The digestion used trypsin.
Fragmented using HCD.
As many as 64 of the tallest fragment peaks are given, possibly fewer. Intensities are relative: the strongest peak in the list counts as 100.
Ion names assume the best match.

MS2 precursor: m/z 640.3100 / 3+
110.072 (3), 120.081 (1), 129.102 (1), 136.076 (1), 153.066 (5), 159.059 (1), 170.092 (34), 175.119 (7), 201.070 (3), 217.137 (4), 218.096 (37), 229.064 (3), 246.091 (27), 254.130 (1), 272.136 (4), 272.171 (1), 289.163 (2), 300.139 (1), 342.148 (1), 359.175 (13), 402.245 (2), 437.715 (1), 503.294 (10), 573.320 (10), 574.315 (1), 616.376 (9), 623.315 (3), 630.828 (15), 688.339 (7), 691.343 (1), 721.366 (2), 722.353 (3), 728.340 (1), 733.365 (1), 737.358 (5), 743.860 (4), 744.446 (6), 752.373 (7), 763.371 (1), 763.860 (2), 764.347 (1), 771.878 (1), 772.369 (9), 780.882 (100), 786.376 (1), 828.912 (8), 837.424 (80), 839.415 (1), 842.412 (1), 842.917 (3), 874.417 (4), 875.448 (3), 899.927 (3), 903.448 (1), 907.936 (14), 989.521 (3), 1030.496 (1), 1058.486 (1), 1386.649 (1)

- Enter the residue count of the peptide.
  Residues: 16.

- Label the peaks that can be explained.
  175.119 is y1 | 218.096 is a2 | 229.064 is b2-NH3 | 246.091 is b2 | 272.136 is y2-NH3 | 289.163 is y2 | 342.148 is b3-NH3 | 359.175 is b3 | 402.245 is y3 | 503.294 is y4 | 573.320 is y9++ | 616.376 is y5 | 630.828 is y10++ | 688.339 is y11++ | 743.860 is y12-NH3++ | 752.373 is y12++ | 771.878 is y13-H2O++ | 772.369 is y13-NH3++ | 780.882 is y13++ | 828.912 is y14-NH3++ | 837.424 is y14++ | 989.521 is y8

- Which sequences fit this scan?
  NMIGQDDRNMQITINR [99%]